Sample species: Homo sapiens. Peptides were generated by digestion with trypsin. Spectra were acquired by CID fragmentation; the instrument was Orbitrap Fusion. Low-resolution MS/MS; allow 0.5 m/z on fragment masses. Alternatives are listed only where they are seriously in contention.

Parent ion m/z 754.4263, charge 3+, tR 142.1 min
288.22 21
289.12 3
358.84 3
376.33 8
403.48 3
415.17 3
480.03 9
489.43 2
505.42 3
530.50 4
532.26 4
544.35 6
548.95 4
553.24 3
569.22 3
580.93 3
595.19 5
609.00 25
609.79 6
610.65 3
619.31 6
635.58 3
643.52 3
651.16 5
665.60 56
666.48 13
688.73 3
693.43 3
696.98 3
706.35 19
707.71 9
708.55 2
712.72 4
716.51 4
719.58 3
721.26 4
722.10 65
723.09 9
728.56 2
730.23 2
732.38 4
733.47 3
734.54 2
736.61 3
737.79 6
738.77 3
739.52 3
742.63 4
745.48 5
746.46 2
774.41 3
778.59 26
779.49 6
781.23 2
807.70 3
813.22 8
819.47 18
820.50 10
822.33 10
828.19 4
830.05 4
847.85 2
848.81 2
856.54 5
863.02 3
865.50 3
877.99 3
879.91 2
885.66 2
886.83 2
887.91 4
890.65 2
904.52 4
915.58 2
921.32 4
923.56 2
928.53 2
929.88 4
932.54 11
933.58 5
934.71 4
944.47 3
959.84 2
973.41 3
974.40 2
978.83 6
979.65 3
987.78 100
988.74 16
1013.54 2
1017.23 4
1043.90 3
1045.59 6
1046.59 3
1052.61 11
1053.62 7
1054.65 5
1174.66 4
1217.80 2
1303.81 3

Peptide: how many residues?
The peptide has 15 residues.

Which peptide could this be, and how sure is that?
[TMT6plex]-K[TMT6plex]ELEEELLLSSEDLR
Probability correct: 99%

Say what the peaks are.
b13^2+: 987.78
b8^2+: 722.10
b7^2+: 665.60
b9^2+: 778.59
b6^2+: 609.00
y2: 288.22
y6: 706.35
y7: 819.47
y8: 932.54
b10^2+: 822.33
y7 iso1: 820.50
b4^2+: 480.03
b10-H2O^2+: 813.22
y5: 619.31
y9: 1045.59
y8 iso1: 933.58
b2: 716.51
y10: 1174.66
y4: 532.26
y9 iso1: 1046.59
b11^2+: 865.50

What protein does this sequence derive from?
Breast cancer anti-estrogen resistance protein 3 (BCAR3, O75815), residues 136 to 150.

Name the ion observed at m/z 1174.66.
m/z 1174.66 = y10; the last 10 residues (ELLLSSEDLR), charge 1+.

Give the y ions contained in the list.
y2, y4, y5, y6, y7, y8, y9 and y10.